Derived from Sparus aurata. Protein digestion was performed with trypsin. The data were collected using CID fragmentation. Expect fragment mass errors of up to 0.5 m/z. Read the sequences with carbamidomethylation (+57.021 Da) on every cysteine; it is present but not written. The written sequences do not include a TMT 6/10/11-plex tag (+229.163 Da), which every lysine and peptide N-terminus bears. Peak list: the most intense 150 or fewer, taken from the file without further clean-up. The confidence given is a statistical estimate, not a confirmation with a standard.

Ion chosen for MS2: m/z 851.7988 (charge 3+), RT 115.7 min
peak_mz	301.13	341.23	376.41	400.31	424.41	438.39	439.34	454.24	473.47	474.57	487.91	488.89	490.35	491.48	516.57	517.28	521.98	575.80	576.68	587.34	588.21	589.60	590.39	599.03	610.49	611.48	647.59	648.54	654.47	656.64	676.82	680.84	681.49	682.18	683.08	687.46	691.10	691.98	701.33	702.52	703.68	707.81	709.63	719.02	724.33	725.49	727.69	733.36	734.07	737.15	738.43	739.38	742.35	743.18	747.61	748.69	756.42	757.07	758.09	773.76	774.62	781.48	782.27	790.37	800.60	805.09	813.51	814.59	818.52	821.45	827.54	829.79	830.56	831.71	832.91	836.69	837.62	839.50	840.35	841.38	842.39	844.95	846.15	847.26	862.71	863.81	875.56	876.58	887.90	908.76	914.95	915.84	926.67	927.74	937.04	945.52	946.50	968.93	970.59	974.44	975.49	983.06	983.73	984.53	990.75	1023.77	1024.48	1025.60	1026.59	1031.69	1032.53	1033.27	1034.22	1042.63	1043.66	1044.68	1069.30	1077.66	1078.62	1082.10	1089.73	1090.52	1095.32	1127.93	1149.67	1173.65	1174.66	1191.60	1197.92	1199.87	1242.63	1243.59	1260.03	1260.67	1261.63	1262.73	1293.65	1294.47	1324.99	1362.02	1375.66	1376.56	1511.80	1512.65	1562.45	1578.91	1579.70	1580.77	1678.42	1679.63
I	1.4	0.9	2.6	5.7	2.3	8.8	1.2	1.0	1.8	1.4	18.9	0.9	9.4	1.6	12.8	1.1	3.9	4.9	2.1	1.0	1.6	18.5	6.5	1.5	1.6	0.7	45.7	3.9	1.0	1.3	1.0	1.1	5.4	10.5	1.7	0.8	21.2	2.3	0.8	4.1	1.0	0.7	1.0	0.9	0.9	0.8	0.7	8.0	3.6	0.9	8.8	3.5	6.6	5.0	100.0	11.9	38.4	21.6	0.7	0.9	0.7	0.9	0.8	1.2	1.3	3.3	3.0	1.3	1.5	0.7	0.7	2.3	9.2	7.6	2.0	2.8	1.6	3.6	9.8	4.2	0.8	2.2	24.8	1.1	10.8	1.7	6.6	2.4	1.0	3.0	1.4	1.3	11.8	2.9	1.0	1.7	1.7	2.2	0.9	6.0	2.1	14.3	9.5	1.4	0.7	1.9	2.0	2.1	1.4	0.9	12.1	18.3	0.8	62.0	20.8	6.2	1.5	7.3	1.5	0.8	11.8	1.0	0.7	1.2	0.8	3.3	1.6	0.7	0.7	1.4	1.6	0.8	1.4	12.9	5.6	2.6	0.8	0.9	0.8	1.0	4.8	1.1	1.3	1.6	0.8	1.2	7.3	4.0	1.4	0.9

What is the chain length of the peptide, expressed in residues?
Its length is 20 residues.

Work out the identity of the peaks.
376.41 = y_1; 400.31 = b_2; 438.39 = b_7 2+; 487.91 = b_8 2+; 490.35 = y_2; 491.48 = y_2 iso1; 516.57 = b_9 2+; 521.98 = y_7 2+; 589.60 = y_3 or b_10 2+; 647.59 = b_11 2+; 681.49 = b_5; 682.18 = b_12-H2O 2+; 691.10 = b_12 2+; 702.52 = y_4; 703.68 = y_4 iso1; 738.43 = b_6; 739.38 = b_6 iso1; 747.61 = b_13-H2O 2+; 756.42 = b_13 2+; 805.09 = b_14 2+; 813.51 = y_5-NH3; 814.59 = y_5-NH3 iso1; 830.56 = y_5; 840.35 = y_13 2+; 846.15 = p-H2O 3+; 862.71 = b_15 2+; 875.56 = b_7; 876.58 = b_7 iso1; 908.76 = y_14 2+; 926.67 = b_16 2+; 983.06 = b_17 2+; 1025.60 = y_7-NH3; 1026.59 = y_7-NH3 iso1; 1032.53 = b_18 2+; 1042.63 = y_7; 1043.66 = y_7 iso1; 1077.66 = y_18 2+; 1089.73 = b_19 2+; 1173.65 = y_8; 1174.66 = y_8 iso1; 1260.67 = y_9; 1261.63 = y_9 iso1; 1375.66 = y_10; 1376.56 = y_10 iso1; 1579.70 = y_12; 1580.77 = y_12 iso1

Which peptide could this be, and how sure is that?
AVPLAGHVGFDSMPDQLVNK, secure

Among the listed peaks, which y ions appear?
y1, y2, y4, y5, y7, y8, y9, y10, y12, y13, y14 and y18.